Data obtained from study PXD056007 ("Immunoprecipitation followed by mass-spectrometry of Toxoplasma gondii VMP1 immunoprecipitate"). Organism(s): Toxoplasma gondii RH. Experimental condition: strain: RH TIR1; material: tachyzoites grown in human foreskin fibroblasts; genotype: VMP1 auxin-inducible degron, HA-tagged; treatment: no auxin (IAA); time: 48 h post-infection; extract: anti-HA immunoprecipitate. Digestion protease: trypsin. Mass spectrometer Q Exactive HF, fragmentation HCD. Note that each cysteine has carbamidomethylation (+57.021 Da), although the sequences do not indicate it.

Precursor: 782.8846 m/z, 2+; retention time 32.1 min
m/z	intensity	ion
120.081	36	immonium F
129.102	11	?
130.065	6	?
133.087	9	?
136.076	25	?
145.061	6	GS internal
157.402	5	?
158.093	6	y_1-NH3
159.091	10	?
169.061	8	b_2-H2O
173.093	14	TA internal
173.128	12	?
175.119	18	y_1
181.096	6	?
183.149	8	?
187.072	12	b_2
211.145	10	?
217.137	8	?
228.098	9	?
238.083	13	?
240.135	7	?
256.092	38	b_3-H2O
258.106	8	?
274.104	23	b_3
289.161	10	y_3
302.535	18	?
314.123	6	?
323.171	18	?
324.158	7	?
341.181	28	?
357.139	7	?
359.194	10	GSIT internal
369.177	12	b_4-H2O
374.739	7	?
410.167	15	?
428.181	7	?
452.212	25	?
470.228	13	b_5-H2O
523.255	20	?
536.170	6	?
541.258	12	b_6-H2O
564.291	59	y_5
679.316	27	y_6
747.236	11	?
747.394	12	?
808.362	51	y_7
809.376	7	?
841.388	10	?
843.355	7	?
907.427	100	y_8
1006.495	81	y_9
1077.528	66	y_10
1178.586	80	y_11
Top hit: EGSITAVVEDFQGGR 0.99
Molecular formula: C66H105N19O25
Precursor mass error: +1.1 ppm
Explained intensity: 66%
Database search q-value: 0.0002
Residues whose order the peaks leave open: E1-G2, F11-Q12